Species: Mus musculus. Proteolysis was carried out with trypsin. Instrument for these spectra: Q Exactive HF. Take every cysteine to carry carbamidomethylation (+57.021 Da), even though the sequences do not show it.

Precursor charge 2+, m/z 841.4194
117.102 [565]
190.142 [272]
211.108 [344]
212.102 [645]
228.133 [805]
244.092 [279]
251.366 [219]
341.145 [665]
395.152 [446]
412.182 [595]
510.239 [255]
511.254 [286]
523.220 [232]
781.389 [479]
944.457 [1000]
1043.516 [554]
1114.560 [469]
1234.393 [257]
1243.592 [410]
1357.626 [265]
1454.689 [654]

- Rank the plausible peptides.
  VQPNEAVYTK(ac)MMTK - 99%

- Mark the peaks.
  510.239 is y4+, 781.389 is y6+, 944.457 is y7+, 1043.516 is y8+, 1114.560 is y9+, 1243.592 is y10+, 1357.626 is y11+, 1454.689 is y12+, 228.133 is b2+, 211.108 is b2-NH3+, 212.102 is int. PN, 244.092 is int. NE, 341.145 is int. PNE, 412.182 is int. PNEA

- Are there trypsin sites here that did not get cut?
  None present.

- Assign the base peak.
  Identity of m/z 944.457: y7+ - the last 7 residues (YTKMMTK), charge 1+.